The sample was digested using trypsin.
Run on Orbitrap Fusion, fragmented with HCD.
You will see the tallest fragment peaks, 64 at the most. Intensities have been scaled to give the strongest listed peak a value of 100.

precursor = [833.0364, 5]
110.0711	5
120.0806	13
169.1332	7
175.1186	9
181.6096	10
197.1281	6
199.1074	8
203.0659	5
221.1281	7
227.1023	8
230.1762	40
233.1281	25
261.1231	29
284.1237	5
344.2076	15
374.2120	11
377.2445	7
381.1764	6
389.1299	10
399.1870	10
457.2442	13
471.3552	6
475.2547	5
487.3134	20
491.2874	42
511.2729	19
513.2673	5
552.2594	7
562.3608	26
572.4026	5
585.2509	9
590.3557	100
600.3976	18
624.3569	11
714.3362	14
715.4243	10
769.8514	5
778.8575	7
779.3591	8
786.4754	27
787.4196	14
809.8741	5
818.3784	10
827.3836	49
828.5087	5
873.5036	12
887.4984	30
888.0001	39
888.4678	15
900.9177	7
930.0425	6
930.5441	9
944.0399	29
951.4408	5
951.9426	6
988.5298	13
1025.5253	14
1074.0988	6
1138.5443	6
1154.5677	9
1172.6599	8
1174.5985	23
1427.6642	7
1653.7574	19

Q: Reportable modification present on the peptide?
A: Yes, specifically a TMT 6/10/11-plex tag on the N-terminus and a TMT 6/10/11-plex tag on K12.

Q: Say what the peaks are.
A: immonium H 110.0711; immonium F 120.0806; int(VP-CO) 169.1332; y1 175.1186; int(VP) 197.1281; int(PE-CO) 199.1074; int(SD) 203.0659; int(PE) 227.1023; int(PY-CO) 233.1281; int(PY) 261.1231; int(PEG) 284.1237; y3 374.2120; int(SDAD) 389.1299; int(PVSD) 399.1870; int(PYIT) 475.2547; y4 511.2729; y8^2 513.2673; int(PVSDAD) 585.2509; b3 590.3557; y5 624.3569; y12^2 714.3362; y13-H2O^2 769.8514; y13^2 778.8575; y13^2 13C 779.3591; b5 786.4754; y6 787.4196; y14-H2O^2 818.3784; y14^2 827.3836; b6 873.5036; b12^2 887.4984; b12^2 13C 888.0001; y7 888.4678; y15^2 900.9177; b13^2 944.0399; y16^2 951.4408; y16^2 13C 951.9426; b7 988.5298; y8 1025.5253; b15^2 1074.0988; y9 1154.5677; b9 1174.5985; y12 1427.6642; y14 1653.7574

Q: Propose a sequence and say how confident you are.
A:
1. [+229.1629]-FNVPVSDADIEK[+229.1629]LPYITFPEGSEEHTYLHAQR, probability 99%

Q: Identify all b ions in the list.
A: b3, b5, b6, b7, b9, b12, b13 and b15.